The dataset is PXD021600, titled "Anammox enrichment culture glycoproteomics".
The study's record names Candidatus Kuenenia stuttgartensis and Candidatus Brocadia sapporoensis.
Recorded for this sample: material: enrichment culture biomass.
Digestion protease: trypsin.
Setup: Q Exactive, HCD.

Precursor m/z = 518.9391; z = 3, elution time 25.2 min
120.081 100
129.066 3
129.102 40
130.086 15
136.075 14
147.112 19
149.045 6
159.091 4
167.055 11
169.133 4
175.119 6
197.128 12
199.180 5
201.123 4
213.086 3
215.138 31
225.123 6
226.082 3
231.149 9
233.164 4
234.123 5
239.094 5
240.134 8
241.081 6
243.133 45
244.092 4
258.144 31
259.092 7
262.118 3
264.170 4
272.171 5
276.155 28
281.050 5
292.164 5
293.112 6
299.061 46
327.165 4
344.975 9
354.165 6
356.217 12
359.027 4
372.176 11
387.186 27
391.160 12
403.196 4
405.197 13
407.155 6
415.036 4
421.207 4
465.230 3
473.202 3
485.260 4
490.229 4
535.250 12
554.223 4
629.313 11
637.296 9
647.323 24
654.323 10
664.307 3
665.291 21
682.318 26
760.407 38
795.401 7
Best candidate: KYENFIIELEEK (99%)
PTMs: none
Chemical formula: C72H111N15O23
Share of listed intensity explained: 78%
Backbone bonds with an ion: 9 of 11
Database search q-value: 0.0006
Source protein: Hemerythrin HHE cation binding domain protein (KsCSTR_40340, Q1Q7N9)
Location: 247-258
Organism: Kuenenia stuttgartiensis
Stretches of unproven order: K1-Y2, E8-L9
Annotated peaks:
mz,ion
120.081,Imm-F
129.102,y1-H2O
130.086,y1-NH3
136.075,Imm-Y
147.112,y1
215.138,internal IE-CO
225.123,internal IE-H2O
226.082,internal EN-H2O
234.123,internal NF-CO
241.081,internal EE-H2O
243.133,internal IE
244.092,internal EN
258.144,y2-H2O
259.092,internal EE
262.118,internal NF
264.170,a2
276.155,y2
292.164,b2
293.112,internal YE
354.165,internal ELE-H2O
356.217,internal IIE
372.176,internal ELE
387.186,y3-H2O
391.160,internal ENF
403.196,b3-H2O
405.197,y3
407.155,internal YEN
421.207,b3
485.260,internal IELE
535.250,b4
554.223,internal YENF
629.313,y5-H2O
647.323,y5
654.323,a5
664.307,b5-H2O
665.291,b5-NH3
682.318,b5
760.407,y6
795.401,b6